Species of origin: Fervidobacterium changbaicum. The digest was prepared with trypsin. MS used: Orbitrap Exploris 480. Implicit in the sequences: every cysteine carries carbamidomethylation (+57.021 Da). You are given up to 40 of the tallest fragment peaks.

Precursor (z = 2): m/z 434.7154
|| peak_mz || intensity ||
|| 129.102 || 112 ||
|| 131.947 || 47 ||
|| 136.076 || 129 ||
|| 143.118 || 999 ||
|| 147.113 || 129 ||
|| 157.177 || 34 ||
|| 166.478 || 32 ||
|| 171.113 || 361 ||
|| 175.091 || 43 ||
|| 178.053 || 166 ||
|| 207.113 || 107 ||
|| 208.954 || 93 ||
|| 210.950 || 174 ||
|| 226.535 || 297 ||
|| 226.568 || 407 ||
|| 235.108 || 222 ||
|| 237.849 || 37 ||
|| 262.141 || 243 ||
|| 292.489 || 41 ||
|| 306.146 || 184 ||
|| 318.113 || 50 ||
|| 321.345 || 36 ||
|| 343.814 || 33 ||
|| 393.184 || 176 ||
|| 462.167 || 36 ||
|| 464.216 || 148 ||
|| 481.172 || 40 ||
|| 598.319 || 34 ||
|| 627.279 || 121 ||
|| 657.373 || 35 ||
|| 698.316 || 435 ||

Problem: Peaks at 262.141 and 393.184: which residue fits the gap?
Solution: Observed 131.043, residue mass 131.040, matched to methionine (M).

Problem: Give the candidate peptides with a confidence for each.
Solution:
#1 AVAYAMDK [firm, 99%]

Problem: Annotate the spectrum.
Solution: y1-H2O 129.102; imm. Y 136.076; a2 143.118; y1 147.113; b2 171.113; int. AY-CO 207.113; int. AY 235.108; y2 262.141; int. AYA 306.146; int. AMD 318.113; y3 393.184; y4 464.216; int. YAMD 481.172; y5 627.279; y6 698.316

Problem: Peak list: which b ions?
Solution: b2.